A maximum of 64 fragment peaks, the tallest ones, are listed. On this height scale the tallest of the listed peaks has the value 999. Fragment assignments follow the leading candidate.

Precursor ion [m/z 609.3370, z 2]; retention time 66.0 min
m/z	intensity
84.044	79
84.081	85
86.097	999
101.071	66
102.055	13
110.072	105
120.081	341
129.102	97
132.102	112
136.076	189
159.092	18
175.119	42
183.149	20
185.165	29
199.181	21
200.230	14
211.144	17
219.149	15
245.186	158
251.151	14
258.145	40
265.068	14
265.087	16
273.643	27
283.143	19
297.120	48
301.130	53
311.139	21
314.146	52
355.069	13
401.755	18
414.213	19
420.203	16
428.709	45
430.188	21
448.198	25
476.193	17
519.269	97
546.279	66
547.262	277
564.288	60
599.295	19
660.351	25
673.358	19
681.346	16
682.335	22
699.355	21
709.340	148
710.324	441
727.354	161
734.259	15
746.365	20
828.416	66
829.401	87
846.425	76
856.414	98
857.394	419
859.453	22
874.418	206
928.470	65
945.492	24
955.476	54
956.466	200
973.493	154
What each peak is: [(132.102, "y1"), (245.186, "y2"), (314.146, "b3"), (564.288, "b5"), (727.354, "b6"), (874.418, "b7"), (973.493, "b8"), (297.120, "b3-NH3"), (546.279, "b5-H2O"), (547.262, "b5-NH3"), (273.643, "b5-H2O(2+)"), (709.340, "b6-H2O"), (710.324, "b6-NH3"), (856.414, "b7-H2O"), (857.394, "b7-NH3"), (428.709, "b7-H2O(2+)"), (955.476, "b8-H2O"), (956.466, "b8-NH3"), (101.071, "a1"), (699.355, "a6"), (846.425, "a7"), (945.492, "a8"), (251.151, "IH internal"), (283.143, "YF-CO internal"), (301.130, "HY internal"), (311.139, "YF internal"), (414.213, "IHY internal"), (448.198, "HYF internal"), (84.044, "immonium Q-NH3"), (86.097, "immonium L/I"), (110.072, "immonium H"), (120.081, "immonium F"), (136.076, "immonium Y")]
Shortlist:
1) QGQIHYFVLL (0.99)
Elemental formula: C59H88N14O14
Precursor mass error: -0.8 ppm
Share of listed intensity explained: 83%
Stretches of unproven order: Q1-Q3, I4-H5

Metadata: The sample was prepared from Schistosoma mansoni. Sample details: material: esophageal fragment; time: adult, 45 days after mouse infection. Protein cleavage by trypsin.